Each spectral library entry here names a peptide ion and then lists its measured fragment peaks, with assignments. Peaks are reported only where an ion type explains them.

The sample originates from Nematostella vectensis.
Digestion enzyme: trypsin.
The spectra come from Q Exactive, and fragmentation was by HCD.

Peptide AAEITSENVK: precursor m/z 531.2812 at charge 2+
74.061 6 imm T
84.045 25 imm E-H2O
84.082 24 imm K-NH3
86.097 40 imm L/I
102.056 32 imm E
115.087 59 a2
129.103 26 y1-H2O
143.082 100 b2
147.113 7 y1
173.093 5 AE-CO internal
197.128 15 IT-H2O internal
201.087 11 AE internal
215.140 22 IT internal
272.125 62 b3
331.126 5 SEN internal
339.179 5 y6^2
360.225 15 y3
432.174 6 TSEN internal
489.271 5 y4
576.300 34 y5
677.349 91 y6
790.431 43 y7
919.472 22 y8
Confidence: 99%